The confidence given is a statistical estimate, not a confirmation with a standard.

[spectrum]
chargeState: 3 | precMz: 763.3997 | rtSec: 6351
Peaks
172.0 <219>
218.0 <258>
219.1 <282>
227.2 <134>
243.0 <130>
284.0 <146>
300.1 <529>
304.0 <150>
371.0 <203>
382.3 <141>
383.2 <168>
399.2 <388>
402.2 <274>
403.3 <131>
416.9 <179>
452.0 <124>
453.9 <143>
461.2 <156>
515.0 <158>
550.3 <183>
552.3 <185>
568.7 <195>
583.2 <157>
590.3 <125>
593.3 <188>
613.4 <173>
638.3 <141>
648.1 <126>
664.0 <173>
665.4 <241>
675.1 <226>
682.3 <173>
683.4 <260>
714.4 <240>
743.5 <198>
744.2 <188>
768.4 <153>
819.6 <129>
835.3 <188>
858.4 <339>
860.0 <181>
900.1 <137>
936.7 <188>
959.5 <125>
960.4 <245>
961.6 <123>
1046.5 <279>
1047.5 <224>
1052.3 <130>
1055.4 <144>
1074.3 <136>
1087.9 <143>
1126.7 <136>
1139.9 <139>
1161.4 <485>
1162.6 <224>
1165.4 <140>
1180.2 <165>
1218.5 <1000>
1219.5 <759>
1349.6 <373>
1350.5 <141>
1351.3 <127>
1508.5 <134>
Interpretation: GNQVVAIVSAMGDSTDDLIALAK (near certain)
Calculated monoisotopic mass: 2287.1730 Da | Backbone bonds with an ion: 13 of 22 | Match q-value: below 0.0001 | Protein match: Aspartokinase (HMPREF0389_00760, D6GPY6) | Stretches of unproven order: G1-N2, V5-I7, V8-A10, D17-I19, A20-L21, A22-K23
Fragment annotation: 172.0 b2, 218.0 y2, 300.1 b3, 399.2 b4, 402.2 y4, 552.3 b6-NH3, 665.4 b14++ or b7-NH3, 682.3 b7, 743.5 y7, 858.4 y8, 959.5 y9, 1046.5 y10, 1047.5 y10 M+1, 1161.4 y11, 1162.6 y11 M+1, 1218.5 y12, 1219.5 y12 M+1, 1349.6 y13, 1350.5 y13 M+1

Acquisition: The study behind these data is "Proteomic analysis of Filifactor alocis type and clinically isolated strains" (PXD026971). Sample source (organism): Filifactor alocis. Proteins were subjected to digestion with trypsin. Acquisition: HCD on Orbitrap Fusion. Fragments were measured at unit resolution, so match them within 0.5 m/z.